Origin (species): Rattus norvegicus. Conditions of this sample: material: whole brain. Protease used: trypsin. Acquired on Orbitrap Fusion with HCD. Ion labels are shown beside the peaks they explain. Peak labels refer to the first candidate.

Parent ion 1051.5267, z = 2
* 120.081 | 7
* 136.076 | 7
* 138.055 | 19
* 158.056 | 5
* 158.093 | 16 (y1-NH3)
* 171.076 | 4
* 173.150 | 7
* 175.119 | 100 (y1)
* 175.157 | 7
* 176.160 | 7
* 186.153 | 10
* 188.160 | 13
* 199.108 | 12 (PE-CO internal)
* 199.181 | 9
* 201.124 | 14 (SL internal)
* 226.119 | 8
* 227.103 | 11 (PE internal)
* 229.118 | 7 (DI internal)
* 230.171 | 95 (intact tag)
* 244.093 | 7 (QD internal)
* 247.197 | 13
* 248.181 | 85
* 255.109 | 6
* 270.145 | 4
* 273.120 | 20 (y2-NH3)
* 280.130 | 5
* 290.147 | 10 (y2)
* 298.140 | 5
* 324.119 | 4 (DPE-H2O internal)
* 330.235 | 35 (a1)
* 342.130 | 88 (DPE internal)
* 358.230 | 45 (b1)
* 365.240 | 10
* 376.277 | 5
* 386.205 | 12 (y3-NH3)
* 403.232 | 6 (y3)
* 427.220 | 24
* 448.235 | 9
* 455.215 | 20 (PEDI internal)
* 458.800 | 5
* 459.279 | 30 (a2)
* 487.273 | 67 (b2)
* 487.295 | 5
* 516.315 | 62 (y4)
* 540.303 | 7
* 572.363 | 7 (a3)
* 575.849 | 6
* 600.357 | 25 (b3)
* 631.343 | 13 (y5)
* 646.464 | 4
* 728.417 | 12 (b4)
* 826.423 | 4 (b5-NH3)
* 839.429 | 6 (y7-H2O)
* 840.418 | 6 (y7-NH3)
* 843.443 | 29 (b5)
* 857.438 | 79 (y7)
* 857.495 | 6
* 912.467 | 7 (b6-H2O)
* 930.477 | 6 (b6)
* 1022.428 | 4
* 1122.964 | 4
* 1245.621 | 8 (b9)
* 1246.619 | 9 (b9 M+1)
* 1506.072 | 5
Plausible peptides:
* (tmt)-QELQDSLSDPEDILDR [99%]
Mods: a TMT 6/10/11-plex tag on the N-terminus; Error: +0.5 ppm; Cleavages seen: 12 of 15; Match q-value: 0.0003; Order not fixed by the main ion series: L7-D9, P10-E11